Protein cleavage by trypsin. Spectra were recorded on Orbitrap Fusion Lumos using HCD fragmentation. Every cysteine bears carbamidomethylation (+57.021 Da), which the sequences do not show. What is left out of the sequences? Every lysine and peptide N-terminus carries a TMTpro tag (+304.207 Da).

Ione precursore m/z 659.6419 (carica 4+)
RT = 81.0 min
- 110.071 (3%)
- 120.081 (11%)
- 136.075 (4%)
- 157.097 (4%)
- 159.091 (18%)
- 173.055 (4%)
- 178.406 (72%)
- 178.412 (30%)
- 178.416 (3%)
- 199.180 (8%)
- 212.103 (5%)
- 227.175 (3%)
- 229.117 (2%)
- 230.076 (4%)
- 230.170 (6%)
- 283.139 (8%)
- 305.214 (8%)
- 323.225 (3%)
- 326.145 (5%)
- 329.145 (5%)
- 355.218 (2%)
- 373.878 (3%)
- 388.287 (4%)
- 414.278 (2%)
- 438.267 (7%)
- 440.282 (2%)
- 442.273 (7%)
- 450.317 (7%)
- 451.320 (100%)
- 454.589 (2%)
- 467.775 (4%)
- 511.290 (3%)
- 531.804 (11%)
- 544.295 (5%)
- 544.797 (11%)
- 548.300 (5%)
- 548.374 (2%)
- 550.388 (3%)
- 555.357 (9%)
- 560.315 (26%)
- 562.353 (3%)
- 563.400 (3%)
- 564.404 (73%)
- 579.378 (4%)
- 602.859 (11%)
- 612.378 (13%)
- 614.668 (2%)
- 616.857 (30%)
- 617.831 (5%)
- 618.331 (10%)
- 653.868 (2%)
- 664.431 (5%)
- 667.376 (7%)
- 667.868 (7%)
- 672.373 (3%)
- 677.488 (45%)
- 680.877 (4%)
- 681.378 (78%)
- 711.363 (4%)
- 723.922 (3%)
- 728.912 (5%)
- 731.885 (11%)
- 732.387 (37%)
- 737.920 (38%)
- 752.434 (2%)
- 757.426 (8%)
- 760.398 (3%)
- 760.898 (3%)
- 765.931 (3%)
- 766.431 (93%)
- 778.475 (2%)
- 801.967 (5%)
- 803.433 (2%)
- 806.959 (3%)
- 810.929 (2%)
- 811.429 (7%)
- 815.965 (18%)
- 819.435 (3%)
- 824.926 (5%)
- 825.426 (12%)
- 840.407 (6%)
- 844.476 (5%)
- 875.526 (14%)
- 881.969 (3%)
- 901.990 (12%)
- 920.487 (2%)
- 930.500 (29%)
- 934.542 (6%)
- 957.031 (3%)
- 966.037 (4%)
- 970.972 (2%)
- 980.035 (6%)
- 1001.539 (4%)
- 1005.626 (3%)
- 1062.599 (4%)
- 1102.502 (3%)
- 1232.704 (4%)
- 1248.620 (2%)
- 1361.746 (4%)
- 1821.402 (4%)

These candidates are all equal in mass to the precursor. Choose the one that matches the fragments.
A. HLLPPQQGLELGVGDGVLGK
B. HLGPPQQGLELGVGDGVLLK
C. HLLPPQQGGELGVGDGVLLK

Answer: B
The b and y ion matches total 3 for A, 24 for B and 17 for C.

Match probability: 0.99
Annotation:
ion	m/z
imm. H	110.071
int GV	157.097
int GD	173.055
int LL-CO	199.180
int LL	227.175
int GDG	230.076
cleaved tag	305.214
int GVGD	329.145
b4++	355.218
a1	414.278
b1	442.273
y1	451.320
b6++	467.775
b7++	531.804
b2	555.357
b8++	560.315
y2	564.404
b3	612.378
b9++	616.857
b10-H2O++	672.373
y3	677.488
b10++	681.378
b11-H2O++	728.912
b11++	737.920
b12-H2O++	757.426
b12++	766.431
y13-H2O++	778.475
b13-H2O++	806.959
b13++	815.965
b14++	844.476
b15++	901.990
b16++	930.500
b6	934.542
b17++	980.035
y7	1005.626
b7	1062.599
b9	1232.704
b10	1361.746